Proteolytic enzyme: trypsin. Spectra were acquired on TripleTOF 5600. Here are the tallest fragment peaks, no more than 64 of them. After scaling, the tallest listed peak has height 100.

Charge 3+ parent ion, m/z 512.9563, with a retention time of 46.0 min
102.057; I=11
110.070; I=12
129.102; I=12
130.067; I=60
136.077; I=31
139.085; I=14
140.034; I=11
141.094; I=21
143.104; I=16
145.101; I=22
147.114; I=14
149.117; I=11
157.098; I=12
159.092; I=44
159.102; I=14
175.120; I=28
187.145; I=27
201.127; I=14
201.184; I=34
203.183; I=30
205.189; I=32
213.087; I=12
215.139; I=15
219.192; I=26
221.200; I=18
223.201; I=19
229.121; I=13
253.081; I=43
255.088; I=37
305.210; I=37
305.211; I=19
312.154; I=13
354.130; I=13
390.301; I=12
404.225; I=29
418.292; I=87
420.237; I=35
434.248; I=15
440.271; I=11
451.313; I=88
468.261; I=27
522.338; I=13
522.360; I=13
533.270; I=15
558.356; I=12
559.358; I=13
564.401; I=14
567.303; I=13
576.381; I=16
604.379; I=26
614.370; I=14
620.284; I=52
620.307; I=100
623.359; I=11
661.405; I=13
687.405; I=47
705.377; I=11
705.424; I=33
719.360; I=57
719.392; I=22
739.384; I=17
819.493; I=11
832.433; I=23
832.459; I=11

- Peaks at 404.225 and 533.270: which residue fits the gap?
  The match is glutamate (E): gap 129.045, residue mass 129.043.

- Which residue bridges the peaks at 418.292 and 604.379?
  That is a gap of 186.087, so it matches tryptophan (W) (residue mass 186.079).

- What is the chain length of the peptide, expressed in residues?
  Residues: 10.

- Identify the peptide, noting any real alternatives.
  [+304.2054]-LWTLVSEQTR (very strong)

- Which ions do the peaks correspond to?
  {"102.057": "Imm-E", "159.092": "Imm-W", "175.120": "y_1", "390.301": "a_1", "404.225": "y_3", "418.292": "b_1", "533.270": "y_4", "576.381": "a_2", "604.379": "b_2", "620.307": "y_5", "687.405": "b_3-H2O", "705.424": "b_3", "719.360": "y_6", "832.459": "y_7"}

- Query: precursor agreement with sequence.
  Error -9.3 ppm vs. calculated m/z 512.9611.

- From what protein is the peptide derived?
  Large ribosomal subunit protein uL15 (RPL27A, A0ABI7XEA1), residues 78 to 87.

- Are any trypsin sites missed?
  Zero missed sites.

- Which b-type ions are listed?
  b1, b2 and b3.